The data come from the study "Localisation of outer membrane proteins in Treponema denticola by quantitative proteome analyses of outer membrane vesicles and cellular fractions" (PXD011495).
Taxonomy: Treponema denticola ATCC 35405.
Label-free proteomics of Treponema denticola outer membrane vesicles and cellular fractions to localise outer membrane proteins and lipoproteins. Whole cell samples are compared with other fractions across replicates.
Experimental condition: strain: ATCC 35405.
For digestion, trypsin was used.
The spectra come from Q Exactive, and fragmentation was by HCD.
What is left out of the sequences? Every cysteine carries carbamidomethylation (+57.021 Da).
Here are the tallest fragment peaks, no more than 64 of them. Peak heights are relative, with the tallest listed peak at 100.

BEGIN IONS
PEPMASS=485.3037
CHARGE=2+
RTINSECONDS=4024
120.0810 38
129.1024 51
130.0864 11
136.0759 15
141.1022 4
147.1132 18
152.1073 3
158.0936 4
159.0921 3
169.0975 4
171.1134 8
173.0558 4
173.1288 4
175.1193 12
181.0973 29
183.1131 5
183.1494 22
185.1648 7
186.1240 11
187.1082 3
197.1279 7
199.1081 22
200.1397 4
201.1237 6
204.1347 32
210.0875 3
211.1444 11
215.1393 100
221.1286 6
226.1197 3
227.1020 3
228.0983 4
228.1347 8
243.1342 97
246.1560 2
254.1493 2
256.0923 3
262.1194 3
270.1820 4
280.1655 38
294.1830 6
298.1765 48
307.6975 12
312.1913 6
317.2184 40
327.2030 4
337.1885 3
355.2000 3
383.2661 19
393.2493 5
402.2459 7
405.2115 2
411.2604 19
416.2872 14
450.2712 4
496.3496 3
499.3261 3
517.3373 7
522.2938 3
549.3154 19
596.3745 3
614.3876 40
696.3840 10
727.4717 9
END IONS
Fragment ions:
- 147.1132: y1
- 204.1347: y2
- 317.2184: y3
- 416.2872: y4
- 517.3373: y5
- 614.3876: y6
- 307.6975: y6++
- 727.4717: y7
- 243.1342: b2
- 129.1024: y1-H2O
- 130.0864: y1-NH3
- 186.1240: y2-H2O
- 187.1082: y2-NH3
- 499.3261: y5-H2O
- 596.3745: y6-H2O
- 215.1393: a2
- 171.1134: internal-IG
- 173.1288: internal-TV-CO
- 181.0973: internal-PT-H2O
- 183.1131: internal-TV-H2O
- 183.1494: internal-IP-CO
- 199.1081: internal-PT
- 201.1237: internal-TV
- 211.1444: internal-IP
- 270.1820: internal-VIG
- 280.1655: internal-PTV-H2O
- 294.1830: internal-IPT-H2O
- 298.1765: internal-PTV
- 312.1913: internal-IPT
- 411.2604: internal-IPTV
Possible sequences:
  LEIPTVIGK, 99%
Calculated monoisotopic mass: 968.5906 Da
Mass error: +2.3 ppm
Explained intensity: 75%
Order not fixed by the main ion series: L1-E2